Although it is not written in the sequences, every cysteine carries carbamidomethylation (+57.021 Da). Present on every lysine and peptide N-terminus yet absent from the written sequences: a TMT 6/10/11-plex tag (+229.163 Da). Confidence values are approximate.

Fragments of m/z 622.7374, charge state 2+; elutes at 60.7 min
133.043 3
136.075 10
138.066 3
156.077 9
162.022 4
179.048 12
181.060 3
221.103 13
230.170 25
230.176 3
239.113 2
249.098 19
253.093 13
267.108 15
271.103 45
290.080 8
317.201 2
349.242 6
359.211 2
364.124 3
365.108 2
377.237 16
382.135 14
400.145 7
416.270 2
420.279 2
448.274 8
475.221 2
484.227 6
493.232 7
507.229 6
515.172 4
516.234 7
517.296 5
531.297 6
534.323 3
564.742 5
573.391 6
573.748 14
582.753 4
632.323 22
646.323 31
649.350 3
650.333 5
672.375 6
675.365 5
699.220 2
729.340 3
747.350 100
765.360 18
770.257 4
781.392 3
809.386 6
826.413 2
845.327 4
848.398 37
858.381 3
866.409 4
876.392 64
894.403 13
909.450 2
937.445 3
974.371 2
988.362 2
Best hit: FAS[Phospho]DDEHD (confidence 99%)
Modified residues: phosphorylation on S3; Molecular formula: C46[13C]4H71N11[15N]O23P; Error: +0.4 ppm; Precursor neutral mass: 1243.460 Da; Termini: one end was not made by the enzyme; Order not fixed by the main ion series: S3-D4, H7-D8
What each peak is: 271.10 is y2, 400.15 is y3, 515.17 is y4, 377.24 is b1, 448.27 is b2, 845.33 is b5, 974.37 is b6, 253.09 is y2-H2O, 382.14 is y3-H2O, 699.22 is y6-H3PO4, 770.26 is y7-H3PO4, 517.30 is b3-H3PO4, 632.32 is b4-H3PO4, 747.35 is b5-H3PO4, 876.39 is b6-H3PO4, 507.23 is b7-H3PO4²⁺, 349.24 is a1, 420.28 is a2, 573.75 is parent-H3PO4²⁺, 239.11 is internal-EH-CO, 249.10 is internal-EH-H2O, 267.11 is internal-EH, 230.17 is intact tag

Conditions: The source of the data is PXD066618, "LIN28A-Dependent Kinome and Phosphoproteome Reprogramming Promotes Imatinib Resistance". The sample comes from Homo sapiens. The sample: material: cells; medium: IMDM with GlutaMAX and 10% fetal bovine serum; extract: pSer/pThr phosphopeptides (Ti4+-IMAC). The digest was prepared with trypsin. Mass spectrometer Q Exactive Plus, fragmentation HCD.